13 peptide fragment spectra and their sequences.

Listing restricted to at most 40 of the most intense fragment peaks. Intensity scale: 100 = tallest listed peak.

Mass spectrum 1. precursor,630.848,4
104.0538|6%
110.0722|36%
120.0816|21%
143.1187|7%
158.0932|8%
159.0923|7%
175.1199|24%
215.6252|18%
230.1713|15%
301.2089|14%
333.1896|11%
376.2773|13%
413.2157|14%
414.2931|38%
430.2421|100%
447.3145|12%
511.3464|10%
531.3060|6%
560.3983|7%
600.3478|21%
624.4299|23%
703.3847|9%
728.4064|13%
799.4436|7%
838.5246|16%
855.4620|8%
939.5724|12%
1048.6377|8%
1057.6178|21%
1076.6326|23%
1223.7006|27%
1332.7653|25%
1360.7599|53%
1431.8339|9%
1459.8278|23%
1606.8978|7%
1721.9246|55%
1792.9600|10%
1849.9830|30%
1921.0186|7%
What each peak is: 175.1199 = y1 +R, 333.1896 = y3 +SA, 430.2421 = y4 +P, 215.6252 = y4^2, 600.3478 = y6 +AV, 728.4064 = y8 +GA, 799.4436 = y9 +A, 301.2089 = b1 +[TMT6plex]-A, 414.2931 = b2 +L, 511.3464 = b3 +P, 624.4299 = b4 +L, 838.5246 = b6 +VD, 939.5724 = b7 +T, 1076.6326 = b8 +H, 1223.7006 = b9 +F, 1360.7599 = b10 +H, 1459.8278 = b11 +V, 1606.8978 = b12 +F, 1721.9246 = b13 +D, 1792.9600 = b14 +A, 1849.9830 = b15 +G, 1921.0186 = b16 +A, 158.0932 = y1-NH3, 413.2157 = y4-NH3, 1048.6377 = a8, 1332.7653 = a10, 1431.8339 = a11, 110.0722 = immonium H, 120.0816 = immonium F, 230.1713 = cleaved tag
Matches:
#1 [TMT6plex]-ALPLVDTHFHVFDAGAAVPSAR, very high

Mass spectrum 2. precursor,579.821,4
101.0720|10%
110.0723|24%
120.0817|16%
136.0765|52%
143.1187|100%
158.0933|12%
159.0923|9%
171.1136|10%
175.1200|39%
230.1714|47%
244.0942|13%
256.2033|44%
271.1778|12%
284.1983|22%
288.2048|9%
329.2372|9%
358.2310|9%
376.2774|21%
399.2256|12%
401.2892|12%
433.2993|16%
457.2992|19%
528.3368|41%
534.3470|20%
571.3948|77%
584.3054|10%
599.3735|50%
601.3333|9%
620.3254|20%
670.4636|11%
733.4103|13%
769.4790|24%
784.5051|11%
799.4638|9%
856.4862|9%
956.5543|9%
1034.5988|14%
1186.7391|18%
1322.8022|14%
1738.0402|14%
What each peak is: 175.1200 = y1 +R, 1034.5988 = y7, 620.3254 = b4, 733.4103 = b5 +I, 158.0933 = y1-NH3, 120.0817 = immonium F, 136.0765 = immonium Y, 230.1714 = cleaved tag
Matches:
#1 [TMT6plex]-GEFGIYAISDGANK[TMT6plex]PYR, high

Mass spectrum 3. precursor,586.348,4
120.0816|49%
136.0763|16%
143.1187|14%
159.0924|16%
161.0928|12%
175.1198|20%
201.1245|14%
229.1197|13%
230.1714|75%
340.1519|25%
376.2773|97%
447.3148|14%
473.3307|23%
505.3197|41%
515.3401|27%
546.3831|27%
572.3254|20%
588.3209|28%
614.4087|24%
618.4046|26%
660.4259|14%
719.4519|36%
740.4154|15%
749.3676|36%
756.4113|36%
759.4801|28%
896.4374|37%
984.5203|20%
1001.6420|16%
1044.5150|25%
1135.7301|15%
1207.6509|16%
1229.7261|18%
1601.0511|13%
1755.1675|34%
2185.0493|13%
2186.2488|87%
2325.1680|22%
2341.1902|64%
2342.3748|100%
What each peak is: 376.2773 = y1 +K[TMT6plex], 473.3307 = y2 +P, 1135.7301 = y6, 759.4801 = b3 +[TMT6plex]-GK[TMT6plex]D, 1207.6509 = b6 +WFD, 2342.3748 = parent, 120.0816 = immonium F, 136.0763 = immonium Y, 159.0924 = immonium W, 230.1714 = cleaved tag
Matches:
#1 [TMT6plex]-GK[TMT6plex]DWFDAAK[TMT6plex]YPK[TMT6plex], high

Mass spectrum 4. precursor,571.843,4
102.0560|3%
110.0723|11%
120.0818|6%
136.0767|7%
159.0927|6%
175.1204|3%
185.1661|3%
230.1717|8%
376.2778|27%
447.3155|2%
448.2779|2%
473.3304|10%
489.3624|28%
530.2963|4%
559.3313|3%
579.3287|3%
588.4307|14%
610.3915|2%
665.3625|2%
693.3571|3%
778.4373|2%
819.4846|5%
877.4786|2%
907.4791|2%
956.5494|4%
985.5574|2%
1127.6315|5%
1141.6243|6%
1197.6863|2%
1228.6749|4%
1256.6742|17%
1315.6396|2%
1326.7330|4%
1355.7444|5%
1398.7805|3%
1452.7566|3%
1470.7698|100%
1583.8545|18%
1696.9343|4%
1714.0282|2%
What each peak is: 376.2778 = y1 +K[TMT6plex], 489.3624 = y2 +L, 588.4307 = y3 +V, 985.5574 = b6, 1127.6315 = b8 +AA, 1256.6742 = b9 +E, 1355.7444 = b10 +V, 1470.7698 = b11 +D, 1583.8545 = b12 +L, 1696.9343 = b13 +L, 1452.7566 = b11-H2O, 559.3313 = a3, 1228.6749 = a9, 102.0560 = immonium E, 230.1717 = cleaved tag
Matches:
#1 [TMT6plex]-DIERLEAAEVDLLVLK[TMT6plex], very high

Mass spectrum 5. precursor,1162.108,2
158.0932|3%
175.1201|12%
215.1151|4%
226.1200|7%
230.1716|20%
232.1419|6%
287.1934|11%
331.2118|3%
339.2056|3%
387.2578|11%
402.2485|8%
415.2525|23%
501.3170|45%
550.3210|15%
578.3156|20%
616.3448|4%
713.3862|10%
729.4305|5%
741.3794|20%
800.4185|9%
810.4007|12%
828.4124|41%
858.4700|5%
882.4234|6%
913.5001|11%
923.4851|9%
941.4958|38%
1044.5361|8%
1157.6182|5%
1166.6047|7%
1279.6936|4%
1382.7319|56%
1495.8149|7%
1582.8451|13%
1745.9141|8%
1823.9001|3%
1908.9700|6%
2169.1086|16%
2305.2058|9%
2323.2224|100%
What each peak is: 175.1201 = y1 +R, 232.1419 = y2 +G, 331.2118 = y3 +V, 402.2485 = y4 +A, 501.3170 = y5 +V, 616.3448 = y6 +D, 729.4305 = y7 +L, 858.4700 = y8 +E, 1044.5361 = y10 +GE, 1157.6182 = y11 +L, 1382.7319 = y13 +PQ, 1495.8149 = y14 +L, 1582.8451 = y15 +S, 1745.9141 = y16 +Y, 1908.9700 = y17 +Y, 287.1934 = b1 +[TMT6plex]-G, 415.2525 = b2 +Q, 578.3156 = b3 +Y, 741.3794 = b4 +Y, 828.4124 = b5 +S, 941.4958 = b6 +L, 1166.6047 = b8 +PQ, 1279.6936 = b9 +L, 158.0932 = y1-NH3, 215.1151 = y2-NH3, 810.4007 = b5-H2O, 923.4851 = b6-H2O, 387.2578 = a2, 550.3210 = a3, 713.3862 = a4, 800.4185 = a5, 913.5001 = a6, 2323.2224 = parent, 226.1200 = internal-PQ, 339.2056 = internal-LPQ, 230.1716 = cleaved tag
Matches:
#1 [TMT6plex]-GQYYSLPQLGEELDVAVGR, very high

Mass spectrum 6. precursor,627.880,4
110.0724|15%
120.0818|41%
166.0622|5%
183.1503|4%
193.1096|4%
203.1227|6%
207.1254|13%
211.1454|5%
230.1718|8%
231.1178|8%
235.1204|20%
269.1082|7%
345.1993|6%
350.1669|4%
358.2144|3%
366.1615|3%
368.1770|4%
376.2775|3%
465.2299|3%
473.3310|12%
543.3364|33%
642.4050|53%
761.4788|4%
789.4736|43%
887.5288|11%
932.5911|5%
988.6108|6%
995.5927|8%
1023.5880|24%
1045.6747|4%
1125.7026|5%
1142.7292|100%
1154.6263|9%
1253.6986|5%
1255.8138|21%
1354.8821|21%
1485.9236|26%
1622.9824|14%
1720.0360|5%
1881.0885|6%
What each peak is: 376.2775 = y1 +K[TMT6plex], 473.3310 = y2 +P, 932.5911 = y6, 1045.6747 = y7 +L, 1142.7292 = y8 +P, 1255.8138 = y9 +I, 1354.8821 = y10 +V, 1485.9236 = y11 +M, 1622.9824 = y12 +H, 1720.0360 = y13 +P, 345.1993 = b1 +[TMT6plex]-D, 543.3364 = b3 +VV, 642.4050 = b4 +V, 789.4736 = b5 +F, 1023.5880 = b7 +PH, 1154.6263 = b8 +M, 1253.6986 = b9 +V, 1125.7026 = y8-NH3, 761.4788 = a5, 995.5927 = a7, 183.1503 = internal-IP-CO, 203.1227 = internal-MV-CO, 207.1254 = internal-PH-CO, 211.1454 = internal-IP, 231.1178 = internal-MV, 235.1204 = internal-PH, 269.1082 = internal-HM, 358.2144 = internal-PLF, 366.1615 = internal-PHM, 368.1770 = internal-HMV, 465.2299 = internal-PHMV, 110.0724 = immonium H, 120.0818 = immonium F, 230.1718 = cleaved tag
Matches:
#1 [TMT6plex]-DVVVFPHMVIPLFVGRPK[TMT6plex], very high

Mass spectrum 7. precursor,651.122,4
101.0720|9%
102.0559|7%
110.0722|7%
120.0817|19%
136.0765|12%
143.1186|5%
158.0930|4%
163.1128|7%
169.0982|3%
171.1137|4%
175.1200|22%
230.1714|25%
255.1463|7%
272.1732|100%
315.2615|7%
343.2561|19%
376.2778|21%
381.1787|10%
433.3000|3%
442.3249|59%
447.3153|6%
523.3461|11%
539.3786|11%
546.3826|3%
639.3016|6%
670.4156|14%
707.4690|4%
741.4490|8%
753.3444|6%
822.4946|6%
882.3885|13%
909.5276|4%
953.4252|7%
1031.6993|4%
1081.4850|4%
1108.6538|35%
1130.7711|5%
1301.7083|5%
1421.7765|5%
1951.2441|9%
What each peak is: 175.1200 = y1 +R, 272.1732 = y2 +P, 343.2561 = b1 +[TMT6plex]-I, 442.3249 = b2 +V, 539.3786 = b3 +P, 707.4690 = b5 +PA, 822.4946 = b6 +D, 909.5276 = b7 +S, 158.0930 = y1-NH3, 255.1463 = y2-NH3, 1301.7083 = b11-H2O, 315.2615 = a1, 169.0982 = internal-PA, 381.1787 = internal-PPAD, 120.0817 = immonium F, 230.1714 = cleaved tag
Matches:
#1 [TMT6plex]-IVPPADSPTDPALRPFVVIDPR, high

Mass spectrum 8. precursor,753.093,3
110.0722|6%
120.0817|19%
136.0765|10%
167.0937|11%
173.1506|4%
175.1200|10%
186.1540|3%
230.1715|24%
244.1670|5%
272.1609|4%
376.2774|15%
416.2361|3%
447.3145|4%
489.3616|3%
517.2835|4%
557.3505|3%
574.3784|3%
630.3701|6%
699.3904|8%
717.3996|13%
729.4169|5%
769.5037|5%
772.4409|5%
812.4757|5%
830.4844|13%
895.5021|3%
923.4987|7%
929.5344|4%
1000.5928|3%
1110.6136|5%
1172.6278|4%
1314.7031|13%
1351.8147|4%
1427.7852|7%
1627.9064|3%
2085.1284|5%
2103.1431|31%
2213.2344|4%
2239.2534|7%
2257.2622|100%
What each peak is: 175.1200 = y1 +R, 1110.6136 = y8, 1314.7031 = y10 +GF, 1427.7852 = y11 +I, 1627.9064 = y13 +SL, 416.2361 = b2 +[TMT6plex]-GE, 517.2835 = b3 +T, 630.3701 = b4 +L, 717.3996 = b5 +S, 830.4844 = b6 +L, 1000.5928 = b8 +IG, 699.3904 = b5-H2O, 812.4757 = b6-H2O, 2257.2622 = parent, 120.0817 = immonium F, 230.1715 = cleaved tag
Matches:
#1 [TMT6plex]-GETLSLIGFGTFSK[TMT6plex]GER, very high

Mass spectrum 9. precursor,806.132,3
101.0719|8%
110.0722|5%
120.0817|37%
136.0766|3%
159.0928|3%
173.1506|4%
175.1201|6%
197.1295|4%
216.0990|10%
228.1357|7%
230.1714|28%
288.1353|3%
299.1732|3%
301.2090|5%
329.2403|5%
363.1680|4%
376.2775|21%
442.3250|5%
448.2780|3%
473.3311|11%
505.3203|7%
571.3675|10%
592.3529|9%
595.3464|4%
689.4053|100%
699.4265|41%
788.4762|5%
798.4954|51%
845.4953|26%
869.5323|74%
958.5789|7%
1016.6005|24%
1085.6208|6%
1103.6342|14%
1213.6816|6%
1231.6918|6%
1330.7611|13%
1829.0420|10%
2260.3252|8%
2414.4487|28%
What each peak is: 376.2775 = y1 +K[TMT6plex], 505.3203 = y2 +E, 592.3529 = y3 +S, 689.4053 = y4 +P, 788.4762 = y5 +V, 845.4953 = y6 +G, 958.5789 = y7 +I, 329.2403 = b1 +[TMT6plex]-V, 442.3250 = b2 +L, 571.3675 = b3 +E, 699.4265 = b4 +Q, 798.4954 = b5 +V, 869.5323 = b6 +A, 1016.6005 = b7 +F, 1103.6342 = b8 +S, 1231.6918 = b9 +Q, 1330.7611 = b10 +V, 1085.6208 = b8-H2O, 1213.6816 = b9-H2O, 197.1295 = internal-VP, 216.0990 = internal-SQ, 228.1357 = internal-QV, 299.1732 = internal-QVA, 363.1680 = internal-FSQ, 101.0719 = immonium Q, 120.0817 = immonium F, 230.1714 = cleaved tag
Matches:
#1 [TMT6plex]-VLEQVAFSQVQIGVPSEK[TMT6plex], very high

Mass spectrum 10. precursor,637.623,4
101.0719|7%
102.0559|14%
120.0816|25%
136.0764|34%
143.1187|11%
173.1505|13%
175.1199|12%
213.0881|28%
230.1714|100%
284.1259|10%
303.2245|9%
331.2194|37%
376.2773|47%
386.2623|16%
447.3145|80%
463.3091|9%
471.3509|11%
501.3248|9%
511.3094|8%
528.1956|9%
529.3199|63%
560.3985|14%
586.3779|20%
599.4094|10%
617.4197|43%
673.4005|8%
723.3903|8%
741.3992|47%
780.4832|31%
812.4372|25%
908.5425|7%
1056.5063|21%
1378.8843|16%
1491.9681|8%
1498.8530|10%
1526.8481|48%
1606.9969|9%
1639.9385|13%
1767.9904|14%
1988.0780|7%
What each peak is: 376.2773 = y1 +K[TMT6plex], 447.3145 = y2 +A, 560.3985 = y3 +I, 617.4197 = y4 +G, 780.4832 = y5 +Y, 908.5425 = y6 +Q, 1378.8843 = y8 +K[TMT6plex]I, 1491.9681 = y9 +I, 1606.9969 = y10 +D, 331.2194 = b1 +[TMT6plex]-T, 529.3199 = b3 +PT, 741.3992 = b5 +PD, 812.4372 = b6 +A, 1056.5063 = b8 +ED, 1526.8481 = b10 +IK[TMT6plex], 1639.9385 = b11 +I, 1767.9904 = b12 +Q, 1988.0780 = b14 +YG, 599.4094 = y4-H2O, 723.3903 = b5-H2O, 303.2245 = a1, 501.3248 = a3, 1498.8530 = a10, 213.0881 = internal-PD, 284.1259 = internal-PDA, 471.3509 = internal-IK[TMT6plex], 528.1956 = internal-PDAED, 586.3779 = internal-DIK[TMT6plex], 101.0719 = immonium Q, 102.0559 = immonium E, 136.0764 = immonium Y, 230.1714 = cleaved tag
Matches:
#1 [TMT6plex]-TPTPDAEDIK[TMT6plex]IQYGIAK[TMT6plex], very high

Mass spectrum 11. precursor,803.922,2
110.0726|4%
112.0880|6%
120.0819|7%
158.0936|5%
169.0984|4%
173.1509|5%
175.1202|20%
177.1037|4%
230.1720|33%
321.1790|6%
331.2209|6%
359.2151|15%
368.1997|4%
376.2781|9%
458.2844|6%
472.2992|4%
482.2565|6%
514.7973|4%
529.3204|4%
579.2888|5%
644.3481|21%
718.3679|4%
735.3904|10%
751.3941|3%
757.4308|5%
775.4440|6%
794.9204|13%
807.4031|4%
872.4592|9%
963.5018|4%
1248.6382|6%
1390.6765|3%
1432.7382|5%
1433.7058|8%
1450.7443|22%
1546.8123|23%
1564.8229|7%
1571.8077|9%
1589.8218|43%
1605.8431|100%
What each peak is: 175.1202 = y1 +R, 579.2888 = y4 +EFQ, 735.3904 = y5 +R, 368.1997 = y5^2, 963.5018 = y7 +LD, 482.2565 = y7^2, 1248.6382 = y10 +VAD, 359.2151 = b1 +[TMT6plex]-E, 458.2844 = b2 +V, 529.3204 = b3 +A, 644.3481 = b4 +D, 757.4308 = b5 +L, 872.4592 = b6 +D, 1432.7382 = b10, 158.0936 = y1-NH3, 718.3679 = y5-NH3, 331.2209 = a1, 794.9204 = parent-H2O^2, 112.0880 = immonium R-NH3, 120.0819 = immonium F, 230.1720 = cleaved tag
Matches:
#1 [TMT6plex]-EVADLDREFQR, very high

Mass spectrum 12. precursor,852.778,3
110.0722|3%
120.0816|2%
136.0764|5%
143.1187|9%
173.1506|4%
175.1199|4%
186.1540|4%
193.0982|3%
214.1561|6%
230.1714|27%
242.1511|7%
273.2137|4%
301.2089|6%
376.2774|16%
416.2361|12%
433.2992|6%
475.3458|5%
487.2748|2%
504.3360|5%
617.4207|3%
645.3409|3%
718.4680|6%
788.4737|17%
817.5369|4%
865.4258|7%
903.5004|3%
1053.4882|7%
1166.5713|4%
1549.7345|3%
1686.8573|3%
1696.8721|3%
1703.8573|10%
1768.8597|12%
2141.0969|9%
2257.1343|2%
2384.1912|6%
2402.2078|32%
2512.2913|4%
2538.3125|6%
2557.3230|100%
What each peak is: 376.2774 = y1 +K[TMT6plex], 475.3458 = y2 +V, 788.4737 = y5 +PSE, 903.5004 = y6 +D, 2141.0969 = y18, 301.2089 = b1 +[TMT6plex]-A, 416.2361 = b2 +D, 487.2748 = b3 +A, 645.3409 = b5 +GT, 865.4258 = b7 +YG, 1053.4882 = b9 +MG, 1166.5713 = b10 +I, 1768.8597 = b15, 273.2137 = a1, 136.0764 = immonium Y, 230.1714 = cleaved tag
Matches:
#1 [TMT6plex]-ADAGTYGMGIMTVRDPSEVK[TMT6plex], very high

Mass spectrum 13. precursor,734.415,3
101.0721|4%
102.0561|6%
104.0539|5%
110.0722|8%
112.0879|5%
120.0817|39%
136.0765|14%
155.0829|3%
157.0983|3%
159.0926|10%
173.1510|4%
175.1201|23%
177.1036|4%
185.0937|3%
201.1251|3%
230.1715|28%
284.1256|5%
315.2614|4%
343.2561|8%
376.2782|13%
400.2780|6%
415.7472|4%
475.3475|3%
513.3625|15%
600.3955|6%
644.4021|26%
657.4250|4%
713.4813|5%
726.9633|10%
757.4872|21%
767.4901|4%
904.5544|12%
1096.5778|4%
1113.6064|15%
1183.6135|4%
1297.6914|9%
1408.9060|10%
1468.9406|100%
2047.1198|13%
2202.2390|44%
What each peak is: 175.1201 = y1 +R, 415.7472 = y7^2, 1113.6064 = y10 +PGE, 1297.6914 = y12 +PS, 343.2561 = b1 +[TMT6plex]-L, 400.2780 = b2 +G, 513.3625 = b3 +L, 644.4021 = b4 +M, 757.4872 = b5 +L, 904.5544 = b6 +F, 1096.5778 = y10-NH3, 1183.6135 = y11-NH3, 315.2614 = a1, 284.1256 = internal-PGE, 102.0561 = immonium E, 104.0539 = immonium M, 112.0879 = immonium R-NH3, 120.0817 = immonium F, 230.1715 = cleaved tag
Matches:
#1 [TMT6plex]-LGLMLFPSPGEALESVRR, very high

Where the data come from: The sample is from Cupriavidus necator H16. The study examines how Cupriavidus necator H16 responds to nitrogen limitation, which induces PHA bioplastic production. Cells were grown 48 h in minimal gluconate medium with full or limited ammonium. They were compared by expression proteomics and by TMT-labelled thermal proteome profiling of intact cells across a heat gradient. The peptides result from digestion with trypsin. The experiment used Q Exactive as its mass spectrometer. Multiply charged fragments may be listed at their singly charged m/z, since the data were charge-deconvoluted.